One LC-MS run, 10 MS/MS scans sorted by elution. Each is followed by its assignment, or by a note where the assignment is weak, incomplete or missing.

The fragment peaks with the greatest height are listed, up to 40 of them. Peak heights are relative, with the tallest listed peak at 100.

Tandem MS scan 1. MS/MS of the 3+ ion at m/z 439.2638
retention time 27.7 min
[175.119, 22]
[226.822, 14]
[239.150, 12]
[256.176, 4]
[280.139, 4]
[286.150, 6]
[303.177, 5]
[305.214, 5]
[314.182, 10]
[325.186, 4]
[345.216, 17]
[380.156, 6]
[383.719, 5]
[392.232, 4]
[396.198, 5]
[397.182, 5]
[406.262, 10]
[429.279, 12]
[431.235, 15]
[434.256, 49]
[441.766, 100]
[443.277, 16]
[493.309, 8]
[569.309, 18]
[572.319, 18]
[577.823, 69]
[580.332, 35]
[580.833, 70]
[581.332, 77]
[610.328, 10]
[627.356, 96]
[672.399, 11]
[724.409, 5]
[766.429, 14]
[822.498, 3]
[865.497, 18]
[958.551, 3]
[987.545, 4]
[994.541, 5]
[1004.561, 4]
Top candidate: (tmtpro)-EVRPVQQR
P(correct): 99%
PTMs: a TMTpro tag on the N-terminus; Theoretical neutral mass: 1314.7693 Da; Error: +0.2 ppm; Intensity explained: 53%; Protein: Glutamine synthetase (glnA, Q6MR33); Order not shown by the fragments: P4-V5
Ion assignments: 175.119 y1; 256.176 VR internal; 286.150 y2-NH3; 303.177 y2; 305.214 intact tag; 314.182 y5++; 325.186 PVQ internal; 345.216 b3++; 383.719 y6-NH3++; 392.232 y6++; 406.262 a1; 431.235 y3; 434.256 b1; 441.766 y7++; 443.277 b5++; 610.328 y5-NH3; 627.356 y5; 672.399 b3-NH3; 766.429 y6-NH3; 865.497 y7-NH3

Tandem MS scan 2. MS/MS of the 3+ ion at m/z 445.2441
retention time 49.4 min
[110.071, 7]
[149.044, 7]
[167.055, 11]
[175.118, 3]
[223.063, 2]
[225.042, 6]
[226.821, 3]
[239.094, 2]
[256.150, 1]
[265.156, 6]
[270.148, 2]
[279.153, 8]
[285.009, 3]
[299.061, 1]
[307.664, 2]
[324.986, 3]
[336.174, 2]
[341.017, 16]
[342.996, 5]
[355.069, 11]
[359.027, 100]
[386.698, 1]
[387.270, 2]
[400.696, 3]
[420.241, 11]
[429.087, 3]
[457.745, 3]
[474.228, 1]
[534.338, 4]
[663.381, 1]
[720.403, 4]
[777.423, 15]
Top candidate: (tmtpro)-N(deam)HGGEFVLR
P(correct): 99%
PTMs: a TMTpro tag on the N-terminus and deamidation on N1; Theoretical neutral mass: 1332.7111 Da; Error: -0.5 ppm; Intensity explained: 27%; Order not shown by the fragments: V7-L8
Ion assignments: 110.071 H immonium; 175.118 y1; 270.148 b2-H2O++; 279.153 b2++; 307.664 b3++; 336.174 b4++; 387.270 y3; 400.696 b5++; 420.241 b1; 457.745 y8++; 474.228 b6++; 534.338 y4; 663.381 y5; 720.403 y6; 777.423 y7

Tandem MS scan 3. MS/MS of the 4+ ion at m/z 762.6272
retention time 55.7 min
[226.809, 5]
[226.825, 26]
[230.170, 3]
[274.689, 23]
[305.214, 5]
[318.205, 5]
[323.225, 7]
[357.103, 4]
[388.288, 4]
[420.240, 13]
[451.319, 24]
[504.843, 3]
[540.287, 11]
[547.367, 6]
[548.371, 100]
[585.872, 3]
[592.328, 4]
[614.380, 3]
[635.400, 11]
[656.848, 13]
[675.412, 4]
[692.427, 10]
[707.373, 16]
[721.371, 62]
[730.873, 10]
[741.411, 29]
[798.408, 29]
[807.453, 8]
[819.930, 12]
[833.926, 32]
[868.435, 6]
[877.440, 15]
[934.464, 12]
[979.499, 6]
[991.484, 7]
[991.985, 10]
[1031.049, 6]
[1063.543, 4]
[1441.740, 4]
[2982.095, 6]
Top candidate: (tmtpro)-DVRPPAGWEEPGASNNSGDN(deam)GSPK(tmtpro)
P(correct): 99%
PTMs: a TMTpro tag on the N-terminus, deamidation on N20 and a TMTpro tag on K24; Theoretical neutral mass: 3046.4878 Da; Error: -2.6 ppm; Intensity explained: 72%; Order not shown by the fragments: V2-R3, P4-W8, P11-G12, G18-D19
Ion assignments: 274.689 y2++; 305.214 intact tag; 318.205 y3++; 420.240 b1; 451.319 y1; 548.371 y2; 592.328 b8++; 635.400 y3; 656.848 b9++; 675.412 b3; 692.427 y4; 721.371 b10++; 798.408 b12++; 807.453 y5; 833.926 b13++; 868.435 b14-H2O++; 877.440 b14++; 934.464 b15++; 979.499 y7; 991.484 b16++; 991.985 b16++ isotope; 1441.740 b10

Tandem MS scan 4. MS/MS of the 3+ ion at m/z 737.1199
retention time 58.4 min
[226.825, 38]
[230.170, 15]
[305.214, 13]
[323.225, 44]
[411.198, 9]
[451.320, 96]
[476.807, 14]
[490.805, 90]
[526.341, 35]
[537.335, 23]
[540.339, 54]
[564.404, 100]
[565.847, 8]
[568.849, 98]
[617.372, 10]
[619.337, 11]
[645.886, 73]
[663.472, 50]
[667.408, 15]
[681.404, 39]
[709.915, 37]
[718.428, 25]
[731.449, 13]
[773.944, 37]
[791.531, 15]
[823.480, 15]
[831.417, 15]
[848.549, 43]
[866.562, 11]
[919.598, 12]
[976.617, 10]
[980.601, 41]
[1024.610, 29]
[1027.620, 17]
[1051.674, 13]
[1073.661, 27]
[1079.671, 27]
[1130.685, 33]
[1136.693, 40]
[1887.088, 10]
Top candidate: no confident match

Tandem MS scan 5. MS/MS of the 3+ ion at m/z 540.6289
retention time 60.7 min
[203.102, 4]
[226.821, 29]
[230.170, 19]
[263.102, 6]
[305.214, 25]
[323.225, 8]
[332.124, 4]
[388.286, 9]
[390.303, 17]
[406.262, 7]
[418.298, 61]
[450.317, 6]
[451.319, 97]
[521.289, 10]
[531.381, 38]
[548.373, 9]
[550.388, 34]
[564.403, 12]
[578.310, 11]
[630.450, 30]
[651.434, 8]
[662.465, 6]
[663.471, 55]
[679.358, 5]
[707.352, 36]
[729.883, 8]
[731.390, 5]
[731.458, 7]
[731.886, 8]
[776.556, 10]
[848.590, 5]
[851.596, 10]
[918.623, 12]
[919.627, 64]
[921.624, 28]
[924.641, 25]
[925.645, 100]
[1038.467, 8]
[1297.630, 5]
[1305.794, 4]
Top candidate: (tmtpro)-TN(deam)GEFDSLK(tmtpro)
P(correct): 99%
PTMs: a TMTpro tag on the N-terminus, deamidation on N2 and a TMTpro tag on K9; Theoretical neutral mass: 1618.8699 Da; Error: -3.1 ppm; Intensity explained: 26%; Protein: NolG efflux transporter (nolG, Q6MM46); Order not shown by the fragments: F5-D6
Ion assignments: 305.214 intact tag; 406.262 b1; 451.319 y1; 521.289 b2; 564.403 y2; 578.310 b3; 651.434 y3; 679.358 a4; 707.352 b4; 1038.467 b7-H2O

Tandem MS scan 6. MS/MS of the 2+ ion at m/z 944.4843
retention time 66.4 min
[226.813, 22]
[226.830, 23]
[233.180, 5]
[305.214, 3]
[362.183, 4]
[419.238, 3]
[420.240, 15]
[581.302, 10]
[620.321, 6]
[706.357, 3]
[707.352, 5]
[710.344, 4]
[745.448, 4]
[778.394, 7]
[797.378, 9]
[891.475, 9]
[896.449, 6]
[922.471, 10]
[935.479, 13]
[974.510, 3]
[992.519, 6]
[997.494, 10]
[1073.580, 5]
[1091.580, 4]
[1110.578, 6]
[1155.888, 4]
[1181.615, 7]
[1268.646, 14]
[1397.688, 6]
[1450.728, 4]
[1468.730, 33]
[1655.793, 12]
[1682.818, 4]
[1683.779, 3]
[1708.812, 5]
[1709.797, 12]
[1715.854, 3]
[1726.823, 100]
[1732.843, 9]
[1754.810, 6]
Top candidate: (tmtpro)-DAQ(deam)SALTVSETTFGR
P(correct): 99%
PTMs: a TMTpro tag on the N-terminus and deamidation on Q3; Theoretical neutral mass: 1886.9546 Da; Error: -0.3 ppm; Intensity explained: 45%; Order not shown by the fragments: T11-R15
Ion assignments: 305.214 intact tag; 362.183 y3-NH3; 420.240 b1; 581.302 y5; 620.321 b3; 707.352 b4; 710.344 y6; 778.394 b5; 797.378 y7; 891.475 b6; 896.449 y8; 935.479 p-H2O++; 974.510 b7-H2O; 992.519 b7; 997.494 y9; 1073.580 b8-H2O; 1091.580 b8; 1110.578 y10; 1181.615 y11; 1268.646 y12; 1397.688 y13; 1450.728 y14-H2O; 1468.730 y14

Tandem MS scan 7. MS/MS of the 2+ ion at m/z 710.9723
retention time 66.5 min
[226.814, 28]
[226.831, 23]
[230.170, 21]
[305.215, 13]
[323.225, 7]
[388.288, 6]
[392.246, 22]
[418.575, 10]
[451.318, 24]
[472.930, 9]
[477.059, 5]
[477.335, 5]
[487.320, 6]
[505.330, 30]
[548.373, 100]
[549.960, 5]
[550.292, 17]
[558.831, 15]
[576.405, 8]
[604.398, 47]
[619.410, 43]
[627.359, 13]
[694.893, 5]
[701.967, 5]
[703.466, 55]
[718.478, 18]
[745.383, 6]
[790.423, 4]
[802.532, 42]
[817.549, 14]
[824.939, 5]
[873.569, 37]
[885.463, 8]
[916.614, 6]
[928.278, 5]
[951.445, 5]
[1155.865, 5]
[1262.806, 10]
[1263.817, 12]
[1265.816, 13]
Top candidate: (tmtpro)-SLVVVAPK(tmtpro)
P(correct): 99%
PTMs: a TMTpro tag on the N-terminus and a TMTpro tag on K8; Theoretical neutral mass: 1419.9310 Da; Error: -0.7 ppm; Intensity explained: 67%; Peptide ends: one end was not made by the enzyme; Order not shown by the fragments: none
Ion assignments: 305.215 intact tag; 392.246 b1; 451.318 y1; 477.335 a2; 487.320 b2-H2O; 505.330 b2; 548.373 y2; 576.405 a3; 604.398 b3; 619.410 y3; 701.967 p-H2O++; 703.466 b4; 718.478 y4; 802.532 b5; 817.549 y5; 873.569 b6; 916.614 y6

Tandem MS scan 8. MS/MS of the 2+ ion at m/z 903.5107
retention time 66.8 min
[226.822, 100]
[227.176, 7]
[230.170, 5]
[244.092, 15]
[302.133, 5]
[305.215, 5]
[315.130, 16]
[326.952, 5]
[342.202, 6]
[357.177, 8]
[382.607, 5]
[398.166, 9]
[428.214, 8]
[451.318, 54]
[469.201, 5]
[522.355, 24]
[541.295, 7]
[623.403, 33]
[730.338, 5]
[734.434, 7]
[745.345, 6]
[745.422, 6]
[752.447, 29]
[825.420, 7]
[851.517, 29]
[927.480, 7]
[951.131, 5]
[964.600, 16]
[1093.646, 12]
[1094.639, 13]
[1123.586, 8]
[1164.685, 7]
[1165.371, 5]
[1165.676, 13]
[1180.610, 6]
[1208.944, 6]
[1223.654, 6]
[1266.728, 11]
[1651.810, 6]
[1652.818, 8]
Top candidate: LIDQATAEIVETAK(tmtpro)
P(correct): 99%
PTMs: a TMTpro tag on K14; Theoretical neutral mass: 1805.0107 Da; Error: -2.1 ppm; Intensity explained: 54%; Order not shown by the fragments: Q4-A5
Ion assignments: 227.176 b2; 244.092 DQ internal; 302.133 TAE internal; 305.215 intact tag; 315.130 DQA internal; 342.202 b3; 357.177 IDQ internal; 428.214 IDQA internal; 451.318 y1; 522.355 y2; 541.295 b5; 623.403 y3; 734.434 y4-H2O; 752.447 y4; 851.517 y5; 964.600 y6; 1093.646 y7; 1164.685 y8

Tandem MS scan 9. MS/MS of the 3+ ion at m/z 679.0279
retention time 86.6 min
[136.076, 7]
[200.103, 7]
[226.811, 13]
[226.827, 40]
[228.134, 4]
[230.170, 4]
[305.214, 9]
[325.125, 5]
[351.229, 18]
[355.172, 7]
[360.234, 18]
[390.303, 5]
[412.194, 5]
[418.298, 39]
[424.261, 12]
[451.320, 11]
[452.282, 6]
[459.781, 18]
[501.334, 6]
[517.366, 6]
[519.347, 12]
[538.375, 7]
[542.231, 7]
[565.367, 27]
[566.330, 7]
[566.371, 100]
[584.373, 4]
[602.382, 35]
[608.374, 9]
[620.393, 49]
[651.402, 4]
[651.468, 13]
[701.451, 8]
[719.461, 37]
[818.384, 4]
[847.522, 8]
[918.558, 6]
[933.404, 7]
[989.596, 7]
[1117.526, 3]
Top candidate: unknown

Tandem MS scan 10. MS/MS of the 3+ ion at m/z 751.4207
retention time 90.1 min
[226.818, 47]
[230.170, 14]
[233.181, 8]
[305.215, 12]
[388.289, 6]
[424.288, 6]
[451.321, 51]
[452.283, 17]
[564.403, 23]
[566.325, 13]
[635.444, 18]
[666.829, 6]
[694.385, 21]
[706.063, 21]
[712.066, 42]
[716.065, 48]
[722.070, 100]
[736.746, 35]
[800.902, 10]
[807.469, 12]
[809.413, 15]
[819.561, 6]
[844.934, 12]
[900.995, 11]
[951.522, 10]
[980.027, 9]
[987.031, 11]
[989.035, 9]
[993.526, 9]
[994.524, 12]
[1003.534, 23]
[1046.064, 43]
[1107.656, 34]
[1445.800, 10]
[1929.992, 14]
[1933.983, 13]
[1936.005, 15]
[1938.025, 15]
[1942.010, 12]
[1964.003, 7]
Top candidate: (tmtpro)-FNQIGSLTETLAAIK(tmtpro) plus a calcium ion in place of two protons (+37.947 Da), site not determined
P(correct): 90%
Ion assignments: 305.215 intact tag; 424.288 a1; 451.321 y1; 452.283 b1; 564.403 y2; 566.325 b2; 635.444 y3; 694.385 b3; 807.469 b4; 819.561 y5; 900.995 y14++; 951.522 b6; 1445.800 y11

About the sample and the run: The digest was prepared with trypsin. Analysis was carried out on Orbitrap Fusion Lumos.